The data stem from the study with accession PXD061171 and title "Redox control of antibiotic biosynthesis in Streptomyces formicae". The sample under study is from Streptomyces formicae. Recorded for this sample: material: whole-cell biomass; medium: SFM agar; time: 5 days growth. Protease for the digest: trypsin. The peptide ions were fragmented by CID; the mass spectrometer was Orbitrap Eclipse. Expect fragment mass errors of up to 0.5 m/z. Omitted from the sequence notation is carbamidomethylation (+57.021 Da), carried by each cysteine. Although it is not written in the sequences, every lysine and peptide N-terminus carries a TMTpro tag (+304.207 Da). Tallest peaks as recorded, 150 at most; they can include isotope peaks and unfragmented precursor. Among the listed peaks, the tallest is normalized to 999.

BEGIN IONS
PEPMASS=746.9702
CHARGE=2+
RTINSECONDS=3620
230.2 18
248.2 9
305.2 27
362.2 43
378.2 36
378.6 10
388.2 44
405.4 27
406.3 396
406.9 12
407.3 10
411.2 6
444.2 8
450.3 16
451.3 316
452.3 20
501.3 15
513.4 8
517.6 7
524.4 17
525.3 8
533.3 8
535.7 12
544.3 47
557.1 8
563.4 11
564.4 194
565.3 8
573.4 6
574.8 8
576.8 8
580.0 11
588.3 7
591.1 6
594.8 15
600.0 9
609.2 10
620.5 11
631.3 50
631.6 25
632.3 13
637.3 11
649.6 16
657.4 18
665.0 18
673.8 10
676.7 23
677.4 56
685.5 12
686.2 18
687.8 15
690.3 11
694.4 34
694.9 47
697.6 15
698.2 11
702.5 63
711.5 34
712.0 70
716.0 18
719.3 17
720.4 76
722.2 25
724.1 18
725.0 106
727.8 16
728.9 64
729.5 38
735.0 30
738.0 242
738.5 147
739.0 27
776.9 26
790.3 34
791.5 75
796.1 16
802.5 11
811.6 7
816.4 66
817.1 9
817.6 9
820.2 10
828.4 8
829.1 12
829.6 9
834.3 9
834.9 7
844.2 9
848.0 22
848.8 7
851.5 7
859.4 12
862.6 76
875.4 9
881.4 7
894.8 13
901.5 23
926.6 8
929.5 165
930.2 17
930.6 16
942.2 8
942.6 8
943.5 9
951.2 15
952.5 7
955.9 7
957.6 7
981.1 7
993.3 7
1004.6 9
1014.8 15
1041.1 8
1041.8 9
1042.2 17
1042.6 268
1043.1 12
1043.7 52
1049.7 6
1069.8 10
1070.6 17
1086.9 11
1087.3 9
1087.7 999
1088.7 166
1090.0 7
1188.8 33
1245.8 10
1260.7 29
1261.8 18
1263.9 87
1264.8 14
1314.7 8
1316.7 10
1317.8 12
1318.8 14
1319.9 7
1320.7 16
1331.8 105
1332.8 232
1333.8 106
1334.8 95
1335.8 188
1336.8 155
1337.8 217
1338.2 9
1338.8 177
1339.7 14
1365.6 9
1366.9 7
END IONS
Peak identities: 451.3 y1+ +K | 564.4 y2+ +I | 677.4 y3+ +I | 791.5 y4+ +N | 862.6 y5+ +A | 1087.7 y7+ +PQ | 544.3 y7++ | 406.3 b1+ +T | 631.3 b3+ +PQ | 702.5 b4+ +A | 816.4 b5+ +N | 929.5 b6+ +I | 1042.6 b7+ +I | 378.2 a1+ | 901.5 a6+ | 738.0 parent-H2O++ | 452.3 y1+ isotope | 565.3 y2+ isotope | 1088.7 y7+ isotope
Top candidate: TPQANIIK
Conf.: 0.99
Formula: C55[13C]14H119N13[15N]4O18 | Calculated mass: 1491.9270 Da | Error: -0.8 ppm | Backbone bonds with an ion: 6 of 7 | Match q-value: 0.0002 | Protein match: Isocitrate dehydrogenase [NADP] (KY5_1371c, A0A291Q3V9) | Location: 75-82 | Taxon: Streptomyces formicae